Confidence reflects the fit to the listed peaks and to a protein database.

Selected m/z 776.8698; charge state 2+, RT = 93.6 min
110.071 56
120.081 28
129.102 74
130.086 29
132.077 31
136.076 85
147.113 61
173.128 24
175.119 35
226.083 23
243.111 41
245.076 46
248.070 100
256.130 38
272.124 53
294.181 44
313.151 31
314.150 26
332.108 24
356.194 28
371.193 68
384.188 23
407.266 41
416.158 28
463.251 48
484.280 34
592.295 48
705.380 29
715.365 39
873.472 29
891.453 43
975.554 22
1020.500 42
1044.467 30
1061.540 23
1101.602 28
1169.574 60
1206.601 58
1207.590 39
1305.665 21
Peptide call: SC(+57.02)VSVEWIEGGTTK, secure
Modified residues: carbamidomethylation on C2
Molecular formula: C66H105N17O24S
Intensity explained: 36%
Bond coverage: 8 of 13
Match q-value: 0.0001
From protein: Kinesin-like protein KIF2C (Kif2c, Q922S8)
Protein's organism: Mus musculus
Measured neutral mass: 1551.725 Da
Annotated peaks: y1 147.113, y5 463.251, y6 592.295, y7 705.380, y8 891.453, y9 1020.500, y11 1206.601, y12 1305.665, b2 248.070, y1-H2O 129.102, y1-NH3 130.086, b4-H2O 416.158

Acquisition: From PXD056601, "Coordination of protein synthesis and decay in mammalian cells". Species sampled: Mus musculus. Proteolysis was carried out with trypsin. Acquisition: HCD on Orbitrap Exploris 480.